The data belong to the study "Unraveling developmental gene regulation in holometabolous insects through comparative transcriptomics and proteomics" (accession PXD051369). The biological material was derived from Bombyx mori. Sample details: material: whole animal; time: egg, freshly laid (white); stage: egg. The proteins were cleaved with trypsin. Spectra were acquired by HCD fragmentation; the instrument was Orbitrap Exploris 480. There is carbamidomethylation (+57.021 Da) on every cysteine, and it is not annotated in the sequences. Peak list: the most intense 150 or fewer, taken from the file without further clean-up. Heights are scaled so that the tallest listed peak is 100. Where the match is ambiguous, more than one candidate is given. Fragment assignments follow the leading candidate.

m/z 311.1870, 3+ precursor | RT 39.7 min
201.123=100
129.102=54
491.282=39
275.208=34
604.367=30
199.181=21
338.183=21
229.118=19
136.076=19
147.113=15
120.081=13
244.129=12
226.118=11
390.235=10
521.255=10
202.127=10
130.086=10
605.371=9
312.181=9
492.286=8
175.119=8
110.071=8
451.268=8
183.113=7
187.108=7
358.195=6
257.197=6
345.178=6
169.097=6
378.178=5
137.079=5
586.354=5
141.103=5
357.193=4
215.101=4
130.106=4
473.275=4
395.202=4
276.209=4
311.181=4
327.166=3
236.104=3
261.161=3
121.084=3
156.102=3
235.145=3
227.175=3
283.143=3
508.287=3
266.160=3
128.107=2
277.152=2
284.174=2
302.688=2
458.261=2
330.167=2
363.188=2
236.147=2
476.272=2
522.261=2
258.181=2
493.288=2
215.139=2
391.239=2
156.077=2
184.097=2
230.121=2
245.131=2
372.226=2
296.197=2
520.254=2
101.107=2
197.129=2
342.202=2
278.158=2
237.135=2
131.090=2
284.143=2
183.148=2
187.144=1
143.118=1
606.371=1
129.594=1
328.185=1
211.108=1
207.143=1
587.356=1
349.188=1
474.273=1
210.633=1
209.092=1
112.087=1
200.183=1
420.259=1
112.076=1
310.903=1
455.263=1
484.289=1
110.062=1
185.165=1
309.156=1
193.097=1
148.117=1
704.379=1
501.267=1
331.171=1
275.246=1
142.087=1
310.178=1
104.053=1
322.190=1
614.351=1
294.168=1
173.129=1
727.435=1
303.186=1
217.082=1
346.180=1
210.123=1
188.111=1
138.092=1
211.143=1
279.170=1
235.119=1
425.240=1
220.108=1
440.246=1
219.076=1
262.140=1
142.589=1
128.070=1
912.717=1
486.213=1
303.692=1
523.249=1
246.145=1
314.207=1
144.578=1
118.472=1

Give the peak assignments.
147.113: y1 +K; 275.208: y2 +K; 390.235: y3 +D; 491.282: y4 +T; 246.145: y4++; 604.367: y5 +I; 302.688: y5++; 202.127: y5+++; 215.101: b2 +VD; 328.185: b3 +L; 129.102: y1-H2O; 130.086: y1-NH3; 257.197: y2-H2O; 258.181: y2-NH3; 129.594: y2-NH3++; 372.226: y3-H2O; 473.275: y4-H2O; 586.354: y5-H2O; 187.108: a2; 327.166: int. TDK-H2O; 330.167: int. ITD; 342.202: int. DLI; 345.178: int. TDK; 458.261: int. ITDK; 101.107: imm(K); 130.106: y1-H2O 13C; 131.090: y1-NH3 13C; 148.117: y1 13C; 188.111: a2 13C; 276.209: y2 13C; 331.171: int. ITD 13C; 346.180: int. TDK 13C; 391.239: y3 13C; 492.286: y4 13C; 493.288: y4 13C2; 587.356: y5-H2O 13C; 605.371: y5 13C; 606.371: y5 13C2

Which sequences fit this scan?
VDLITDKK, almost certain, 99%